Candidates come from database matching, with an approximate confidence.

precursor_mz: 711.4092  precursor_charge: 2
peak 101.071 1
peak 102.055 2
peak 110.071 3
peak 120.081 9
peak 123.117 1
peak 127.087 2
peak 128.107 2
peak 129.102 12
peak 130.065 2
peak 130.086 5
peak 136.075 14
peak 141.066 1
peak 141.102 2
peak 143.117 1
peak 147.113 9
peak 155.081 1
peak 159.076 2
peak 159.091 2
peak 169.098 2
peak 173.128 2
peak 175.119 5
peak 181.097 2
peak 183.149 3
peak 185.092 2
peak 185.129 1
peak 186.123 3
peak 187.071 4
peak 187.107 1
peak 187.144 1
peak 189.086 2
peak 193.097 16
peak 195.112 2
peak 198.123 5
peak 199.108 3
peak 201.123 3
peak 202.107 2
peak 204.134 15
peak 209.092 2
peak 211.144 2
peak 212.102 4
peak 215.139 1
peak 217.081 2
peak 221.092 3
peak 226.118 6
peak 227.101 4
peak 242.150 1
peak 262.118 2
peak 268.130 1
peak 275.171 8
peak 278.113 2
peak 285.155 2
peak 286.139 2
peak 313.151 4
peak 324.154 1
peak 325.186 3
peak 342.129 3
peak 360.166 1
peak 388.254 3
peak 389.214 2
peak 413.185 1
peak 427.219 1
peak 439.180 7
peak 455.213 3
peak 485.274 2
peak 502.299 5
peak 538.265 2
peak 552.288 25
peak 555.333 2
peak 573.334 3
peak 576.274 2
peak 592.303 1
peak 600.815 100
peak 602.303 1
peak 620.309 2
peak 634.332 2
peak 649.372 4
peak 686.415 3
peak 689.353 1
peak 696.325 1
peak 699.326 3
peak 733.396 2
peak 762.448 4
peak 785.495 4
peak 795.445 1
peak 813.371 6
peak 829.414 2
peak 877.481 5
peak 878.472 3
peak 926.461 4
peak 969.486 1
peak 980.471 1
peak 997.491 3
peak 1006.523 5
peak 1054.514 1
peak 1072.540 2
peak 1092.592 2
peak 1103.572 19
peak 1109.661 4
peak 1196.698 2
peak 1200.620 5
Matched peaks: {"y1 +K": 147.113, "y4 +AGN": 389.214, "y5 +L": 502.299, "y6 +A": 573.334, "y7 +I": 686.415, "y8 +V": 785.495, "y11 +PNI": 1109.661, "y11++": 555.333, "y12 +S": 1196.698, "b1 +[+26.0157]-Q": 155.081, "b2 +A": 226.118, "b3 +S": 313.151, "y1-H2O": 129.102, "y1-NH3": 130.086, "y5-NH3": 485.274, "b2-NH3": 209.092, "b6-NH3": 620.309, "a1": 127.087, "a2": 198.123, "a3": 285.155, "imm. Q": 101.071}
Shortlist:
- [+26.0157]-QASPNIVIALAGNK	toss-up, 40%
Neutral mass: 1420.804 Da

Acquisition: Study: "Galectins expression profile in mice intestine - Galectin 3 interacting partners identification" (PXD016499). Source organism: Mus musculus. The sample: strain: C57BL/6; material: jejunum enterocytes. The sample was digested using trypsin. Fragmented by HCD.